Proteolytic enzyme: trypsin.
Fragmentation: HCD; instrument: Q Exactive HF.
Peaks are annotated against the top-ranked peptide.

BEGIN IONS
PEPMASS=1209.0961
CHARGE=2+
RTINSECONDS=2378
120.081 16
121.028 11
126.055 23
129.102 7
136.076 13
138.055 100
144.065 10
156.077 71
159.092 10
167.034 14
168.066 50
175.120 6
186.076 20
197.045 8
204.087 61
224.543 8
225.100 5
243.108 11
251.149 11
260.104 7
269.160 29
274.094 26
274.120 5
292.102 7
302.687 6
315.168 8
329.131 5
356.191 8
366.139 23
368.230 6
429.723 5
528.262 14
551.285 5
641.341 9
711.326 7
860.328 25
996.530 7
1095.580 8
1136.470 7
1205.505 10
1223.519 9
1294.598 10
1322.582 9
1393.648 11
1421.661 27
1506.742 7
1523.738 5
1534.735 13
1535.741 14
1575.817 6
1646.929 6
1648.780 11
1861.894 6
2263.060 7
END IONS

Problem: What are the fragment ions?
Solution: imm. Y at 136.076; y1 at 156.077; y2-H2O at 251.149; y2 at 269.160; int LNQ at 356.191; y3 at 368.230; y4 at 528.262; y5 at 641.341; b12++ at 711.326; b7 at 860.328; y8 at 996.530; y9 at 1095.580; b9 at 1136.470; b10-H2O at 1205.505; b10 at 1223.519; b11 at 1322.582; a12 at 1393.648; b12 at 1421.661; a13 at 1506.742; b13 at 1534.735; b13 M+1 at 1535.741; b14 at 1648.780

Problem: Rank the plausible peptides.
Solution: RMPC(+57.02)AEDYLSVVLNQLC(+57.02)VLH, probability 99%

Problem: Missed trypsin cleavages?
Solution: Yes, 1; the enzyme did not cut after R1.

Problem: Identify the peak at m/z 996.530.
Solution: m/z 996.530 is due to y8, that is, the last 8 residues (LNQLCVLH), charge 1+.

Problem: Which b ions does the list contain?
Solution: b7, b9, b10, b11, b12, b13 and b14.

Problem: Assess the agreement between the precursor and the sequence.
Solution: Computed m/z 1209.0923, giving +3.1 ppm error.